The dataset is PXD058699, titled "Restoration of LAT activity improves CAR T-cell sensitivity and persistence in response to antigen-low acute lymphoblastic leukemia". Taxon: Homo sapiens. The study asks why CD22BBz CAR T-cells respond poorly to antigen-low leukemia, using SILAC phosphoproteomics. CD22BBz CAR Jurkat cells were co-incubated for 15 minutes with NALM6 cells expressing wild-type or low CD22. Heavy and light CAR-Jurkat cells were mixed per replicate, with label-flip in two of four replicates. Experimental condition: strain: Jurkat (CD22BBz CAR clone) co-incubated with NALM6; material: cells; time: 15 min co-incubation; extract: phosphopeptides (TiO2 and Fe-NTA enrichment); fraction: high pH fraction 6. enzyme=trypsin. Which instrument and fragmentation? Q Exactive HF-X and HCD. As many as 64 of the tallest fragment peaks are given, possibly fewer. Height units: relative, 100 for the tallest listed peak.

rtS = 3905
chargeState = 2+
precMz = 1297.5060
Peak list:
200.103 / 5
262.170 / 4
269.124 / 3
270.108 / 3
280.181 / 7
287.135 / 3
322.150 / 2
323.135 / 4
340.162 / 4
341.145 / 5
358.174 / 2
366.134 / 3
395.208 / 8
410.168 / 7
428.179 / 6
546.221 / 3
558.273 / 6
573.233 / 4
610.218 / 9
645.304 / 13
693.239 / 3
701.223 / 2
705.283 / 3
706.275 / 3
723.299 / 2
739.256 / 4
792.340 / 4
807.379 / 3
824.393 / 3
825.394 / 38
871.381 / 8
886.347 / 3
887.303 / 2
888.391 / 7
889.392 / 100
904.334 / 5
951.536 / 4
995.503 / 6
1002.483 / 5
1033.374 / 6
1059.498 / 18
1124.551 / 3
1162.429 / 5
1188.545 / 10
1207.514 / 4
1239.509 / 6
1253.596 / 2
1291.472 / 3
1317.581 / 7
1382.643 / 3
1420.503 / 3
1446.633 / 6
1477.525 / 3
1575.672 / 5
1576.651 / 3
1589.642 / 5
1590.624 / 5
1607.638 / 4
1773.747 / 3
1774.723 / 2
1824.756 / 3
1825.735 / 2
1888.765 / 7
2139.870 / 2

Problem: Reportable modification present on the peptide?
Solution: Yes, record phosphorylation on S8, oxidation on M17 and a SILAC label on K22.

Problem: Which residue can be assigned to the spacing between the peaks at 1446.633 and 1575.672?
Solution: The two peaks differ by 129.039; this matches glutamate (E), residue mass 129.043.

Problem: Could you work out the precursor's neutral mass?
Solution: (m/z − 1.00728) × 2 = 2592.997 Da.

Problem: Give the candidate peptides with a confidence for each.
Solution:
1. QASASYDS[Phospho]EEEEEGLPM[Oxidation]SYDEK[Label:2H(4)] (almost certain, 99%)

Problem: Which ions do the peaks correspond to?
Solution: 889.392 = y7, 825.394 = y7-CH4SO, 1059.498 = y9, 645.304 = y5, 1188.545 = y10, 610.218 = PM[Oxidation]SYD internal, 871.381 = y7-H2O, 395.208 = y3, 1888.765 = y16-H3PO4, 280.181 = y2, 1317.581 = y11, 1446.633 = y12, 428.179 = b5-NH3, 995.503 = y9-CH4SO, 558.273 = y4, 341.145 = b4-NH3, 200.103 = b2, 1002.483 = y8, 1575.672 = y13, 262.170 = y2-H2O, 340.162 = b4-H2O, 792.340 = y6, 1607.638 = b15-H3PO4, 1773.747 = y15-H3PO4, 269.124 = b3-H2O, 705.283 = b7-H2O, 270.108 = b3-NH3, 706.275 = b7-NH3, 1124.551 = y10-CH4SO, 287.135 = b3, 723.299 = b7, 358.174 = b4

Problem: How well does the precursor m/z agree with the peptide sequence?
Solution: Theoretical m/z = 1297.5011, thus error = +3.8 ppm.

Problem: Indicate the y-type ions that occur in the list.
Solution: y2, y3, y4, y5, y6, y7, y8, y9, y10, y11, y12 and y13.

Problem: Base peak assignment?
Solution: m/z 889.392 represents y7, namely the last 7 residues (PMSYDEK), charge 1+.

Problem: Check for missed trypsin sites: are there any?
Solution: No, none.